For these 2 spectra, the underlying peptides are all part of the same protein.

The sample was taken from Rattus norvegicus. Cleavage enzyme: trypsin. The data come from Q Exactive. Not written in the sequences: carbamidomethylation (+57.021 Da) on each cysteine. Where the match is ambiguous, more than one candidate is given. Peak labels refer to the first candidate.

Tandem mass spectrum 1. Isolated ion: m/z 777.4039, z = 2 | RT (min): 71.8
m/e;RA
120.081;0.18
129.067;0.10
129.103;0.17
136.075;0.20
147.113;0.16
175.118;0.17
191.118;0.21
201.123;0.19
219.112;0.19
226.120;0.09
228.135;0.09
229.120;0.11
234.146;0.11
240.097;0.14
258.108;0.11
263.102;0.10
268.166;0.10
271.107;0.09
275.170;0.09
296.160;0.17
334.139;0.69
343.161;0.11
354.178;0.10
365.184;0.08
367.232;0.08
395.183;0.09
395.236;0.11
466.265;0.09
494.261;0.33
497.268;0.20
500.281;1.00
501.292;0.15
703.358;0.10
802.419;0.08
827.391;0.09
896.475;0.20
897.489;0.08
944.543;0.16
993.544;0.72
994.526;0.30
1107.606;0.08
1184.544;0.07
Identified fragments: y1 147.113, y2 275.170, y4 500.281, y8 896.475, y9 993.544, y9++ 497.268, b2 219.112, b3 334.139, y1-H2O 129.103, a2 191.118, internal DL-CO 201.123, internal PQ 226.120, internal LN 228.135, internal DL 229.120, internal FD 263.102, internal AVP 268.166, internal DLN 343.161, internal PQQ 354.178, internal PPEAV 494.261, immonium F 120.081
Matches:
* AFDLNPPEAVPQQK 0.99

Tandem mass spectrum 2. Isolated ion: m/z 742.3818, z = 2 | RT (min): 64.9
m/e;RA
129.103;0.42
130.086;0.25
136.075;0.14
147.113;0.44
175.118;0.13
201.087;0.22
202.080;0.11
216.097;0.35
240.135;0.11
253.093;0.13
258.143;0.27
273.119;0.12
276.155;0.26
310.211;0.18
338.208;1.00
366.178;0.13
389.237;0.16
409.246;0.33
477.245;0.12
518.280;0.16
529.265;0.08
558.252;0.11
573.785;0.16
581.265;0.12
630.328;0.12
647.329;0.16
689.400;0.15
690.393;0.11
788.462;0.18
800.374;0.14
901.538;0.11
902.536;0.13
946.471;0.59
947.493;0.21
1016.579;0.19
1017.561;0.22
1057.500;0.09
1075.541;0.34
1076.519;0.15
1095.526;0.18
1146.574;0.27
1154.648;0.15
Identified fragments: y1 147.113, y2 276.155, y3 389.237, y4 518.280, y5 647.329, y8 946.471, y9 1075.541, y10 1146.574, y10++ 573.785, y11++ 630.328, b3 338.208, b4 409.246, b10 1095.526, y1-H2O 129.103, y1-NH3 130.086, y2-H2O 258.143, y9-H2O 1057.500, y9-H2O++ 529.265, a3 310.211, internal AE 201.087
Matches:
* [-17.0265]-QLLAEGNKEELEK 0.99
Probable second peptide in the scan: SQIHDIVLVGGSTR, 2+, precursor 741.41. Ions: y1 175.118, b2 216.097, y5 477.245, b5 581.265, y8 788.462, y10 1016.579

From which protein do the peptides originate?
Phosphoglucomutase 2 (Pgm2, F7FLB2).

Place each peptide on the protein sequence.
QLLAEGNKEELEK (68-80), AFDLNPPEAVPQQK (300-313).

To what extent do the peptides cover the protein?
Coverage = 27/643 residues = 4%.